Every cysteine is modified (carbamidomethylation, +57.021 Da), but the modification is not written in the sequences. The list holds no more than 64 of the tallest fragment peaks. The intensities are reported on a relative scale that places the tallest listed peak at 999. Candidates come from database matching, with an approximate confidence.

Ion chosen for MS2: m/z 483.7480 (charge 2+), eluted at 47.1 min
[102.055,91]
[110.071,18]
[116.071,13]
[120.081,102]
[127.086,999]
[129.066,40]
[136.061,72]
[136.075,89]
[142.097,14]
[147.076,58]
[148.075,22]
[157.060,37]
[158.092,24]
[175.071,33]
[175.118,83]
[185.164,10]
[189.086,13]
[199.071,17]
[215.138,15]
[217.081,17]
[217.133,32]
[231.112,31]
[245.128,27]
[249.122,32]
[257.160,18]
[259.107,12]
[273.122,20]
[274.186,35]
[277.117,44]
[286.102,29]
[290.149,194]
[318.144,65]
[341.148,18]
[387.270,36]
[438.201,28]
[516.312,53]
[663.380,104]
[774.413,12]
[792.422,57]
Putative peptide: SSEFEIVR [99%]
PTMs: none; Chemical formula: C42H67N11O15; Share of listed intensity explained: 30%; Backbone bonds with an ion: 6 of 7; Protein: BMA-ARP-1 (Bma-arp-1, A0A0J9XUT5); Residues: 208-215; Organism: Brugia malayi; Neutral mass: 965.481 Da
Annotated peaks:
  102.06 immonium E
  120.08 immonium F
  147.08 a2
  157.06 b2-H2O
  158.09 y1-NH3
  175.07 b2
  175.12 y1
  257.16 y2-NH3
  274.19 y2
  286.10 b3-H2O
  387.27 y3
  516.31 y4
  663.38 y5
  774.41 y6-H2O
  792.42 y6

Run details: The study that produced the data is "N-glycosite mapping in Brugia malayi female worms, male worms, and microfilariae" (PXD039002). Sample: Brugia malayi. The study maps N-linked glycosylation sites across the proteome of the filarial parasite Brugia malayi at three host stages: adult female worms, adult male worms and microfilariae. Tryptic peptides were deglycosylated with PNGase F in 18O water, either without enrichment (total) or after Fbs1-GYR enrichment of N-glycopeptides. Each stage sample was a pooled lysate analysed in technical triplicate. Recorded for this sample: material: microfilariae; time: microfilariae; treatment: PNGase F deglycosylation in 18O water; extract: total tryptic peptides (no enrichment). Digestion: trypsin. Measured on Q Exactive (HCD).